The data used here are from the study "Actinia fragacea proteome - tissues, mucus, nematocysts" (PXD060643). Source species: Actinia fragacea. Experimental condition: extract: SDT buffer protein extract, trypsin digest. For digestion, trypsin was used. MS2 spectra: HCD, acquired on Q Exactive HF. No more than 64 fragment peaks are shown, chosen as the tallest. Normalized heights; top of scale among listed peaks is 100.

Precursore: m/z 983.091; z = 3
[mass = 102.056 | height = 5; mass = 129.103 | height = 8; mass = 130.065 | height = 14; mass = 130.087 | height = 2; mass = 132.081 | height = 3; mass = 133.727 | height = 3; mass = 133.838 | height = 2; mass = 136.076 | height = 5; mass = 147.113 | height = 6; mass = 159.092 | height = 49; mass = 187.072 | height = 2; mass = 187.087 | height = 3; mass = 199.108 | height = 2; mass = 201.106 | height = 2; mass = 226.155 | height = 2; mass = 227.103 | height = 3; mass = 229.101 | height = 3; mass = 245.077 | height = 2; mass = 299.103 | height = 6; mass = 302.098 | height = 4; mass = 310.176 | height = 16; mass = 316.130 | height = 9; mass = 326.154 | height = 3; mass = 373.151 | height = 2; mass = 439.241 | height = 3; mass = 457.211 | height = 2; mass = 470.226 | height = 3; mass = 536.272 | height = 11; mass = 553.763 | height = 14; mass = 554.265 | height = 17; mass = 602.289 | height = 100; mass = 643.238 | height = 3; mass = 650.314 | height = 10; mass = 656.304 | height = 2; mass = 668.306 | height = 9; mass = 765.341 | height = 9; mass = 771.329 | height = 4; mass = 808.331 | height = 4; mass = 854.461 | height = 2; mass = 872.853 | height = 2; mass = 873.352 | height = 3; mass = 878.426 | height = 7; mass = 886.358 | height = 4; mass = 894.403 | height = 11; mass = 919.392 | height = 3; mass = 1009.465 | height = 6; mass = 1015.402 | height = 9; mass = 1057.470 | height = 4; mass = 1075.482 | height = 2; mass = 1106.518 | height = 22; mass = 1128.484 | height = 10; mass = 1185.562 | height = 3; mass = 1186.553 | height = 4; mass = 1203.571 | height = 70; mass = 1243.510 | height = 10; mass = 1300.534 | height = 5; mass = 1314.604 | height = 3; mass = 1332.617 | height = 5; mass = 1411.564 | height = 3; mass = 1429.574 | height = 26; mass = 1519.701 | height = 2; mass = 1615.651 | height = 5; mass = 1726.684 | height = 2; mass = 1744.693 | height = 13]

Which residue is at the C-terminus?
It is lysine (K).

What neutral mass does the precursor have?
M = (m/z − 1.00728) × 3 = 2946.251 Da.

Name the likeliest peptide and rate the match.
* KPEDWDDEIDGEWEPPMIDNPEYK	0.99

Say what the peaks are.
147.113: y1+ +K, 310.176: y2+ +Y, 536.272: y4+ +PE, 650.314: y5+ +N, 765.341: y6+ +D, 878.426: y7+ +I, 1009.465: y8+ +M, 1106.518: y9+ +P, 553.763: y9++, 1203.571: y10+ +P, 602.289: y10++, 1332.617: y11+ +E, 226.155: b2+ +KP, 470.226: b4+ +ED, 656.304: b5+ +W, 771.329: b6+ +D, 886.358: b7+ +D, 1015.402: b8+ +E, 1128.484: b9+ +I, 1243.510: b10+ +D, 1300.534: b11+ +G, 1429.574: b12+ +E, 1615.651: b13+ +W, 808.331: b13++, 1744.693: b14+ +E, 872.853: b14++, 129.103: y1-H2O+, 130.087: y1-NH3+, 1185.562: y10-H2O+, 1186.553: y10-NH3+, 1314.604: y11-H2O+, 227.103: b4-NH3++, 1411.564: b12-H2O+, 1726.684: b14-H2O+, 187.072: int(GE), 201.106: int(PM-CO), 229.101: int(PM), 245.077: int(ED), 302.098: int(DGE), 316.130: int(EW), 326.154: int(PPM), 373.151: int(GEW), 439.241: int(PPMI), 457.211: int(PMID), 554.265: int(PPMID), 643.238: int(PEDWD), 668.306: int(PPMIDN), 102.056: immonium E, 136.076: immonium Y, 159.092: immonium W, 873.352: b14++ 13C

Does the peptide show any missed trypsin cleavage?
Count: 0.